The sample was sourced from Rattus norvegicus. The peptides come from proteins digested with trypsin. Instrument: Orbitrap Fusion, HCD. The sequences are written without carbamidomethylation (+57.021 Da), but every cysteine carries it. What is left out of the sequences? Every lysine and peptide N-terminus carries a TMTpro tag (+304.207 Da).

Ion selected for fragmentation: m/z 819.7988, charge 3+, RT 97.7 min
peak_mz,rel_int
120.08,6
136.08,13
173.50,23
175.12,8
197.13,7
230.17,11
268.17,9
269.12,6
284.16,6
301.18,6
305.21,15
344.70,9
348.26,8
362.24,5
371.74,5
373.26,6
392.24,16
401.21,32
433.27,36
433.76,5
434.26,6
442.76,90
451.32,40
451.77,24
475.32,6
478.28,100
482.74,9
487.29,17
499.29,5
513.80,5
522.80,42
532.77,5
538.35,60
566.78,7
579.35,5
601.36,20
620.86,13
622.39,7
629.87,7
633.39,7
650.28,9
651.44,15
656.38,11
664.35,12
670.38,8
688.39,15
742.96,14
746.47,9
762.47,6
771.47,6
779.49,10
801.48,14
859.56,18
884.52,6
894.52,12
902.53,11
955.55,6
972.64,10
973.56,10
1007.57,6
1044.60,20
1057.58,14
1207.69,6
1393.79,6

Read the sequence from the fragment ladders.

For the precursor at m/z 819.7988 in charge state 3+, the neutral mass is 2456.375 Da.

The y-ion series, read from the C-terminus, with a start of 19.018 (water plus a proton):
y1 451.32: +432.30 = K(+304.21)
y2 538.35: +87.03 = S
y3 651.44: +113.09 = L/I
y4 779.49: +128.05 = Q
y5 894.52: +115.03 = D
y6 1057.58: +163.06 = Y
From: last y ion; to: whole peptide (MH+); difference: 1399.80 = unidentified residues

Take a proton (1.007) as the start and read the b series from the N-terminus:
b1 433.27: +432.26 = Q with the terminal +304.21
b3 601.36: +168.09 = a gap that fits A + P (order open)
b4 688.39: +87.03 = S
b5 801.48: +113.09 = L/I
b6 902.53: +101.05 = T
b7 973.56: +71.03 = A
b8 1044.60: +71.04 = A

b 1044.60 plus y 1057.58 differs from the neutral mass plus two protons by 356.21 = unidentified residues

Sequence with mass gaps: Q<gap 168.09>SLTAA<gap 356.21>YDQLSK. L stands for leucine or isoleucine, which have the same mass.

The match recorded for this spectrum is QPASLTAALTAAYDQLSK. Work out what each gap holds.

PA accounts for the 168.09 gap (calc. 168.090).
LTAA accounts for the 356.21 gap (calc. 356.206).
The peptide's calculated mass is 2456.377 Da.

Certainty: near certain, 99%
Ions assigned: Y immonium (136.08), intact tag (305.21), b1 (433.27), y1 (451.32), y2 (538.35), b3 (601.36), y3 (651.44), b4-H2O (670.38), b4 (688.39), y4-NH3 (762.47), y4 (779.49), b5 (801.48), b6-H2O (884.52), y5 (894.52), b6 (902.53), b7-H2O (955.55), b7 (973.56), b8 (1044.60), y6 (1057.58)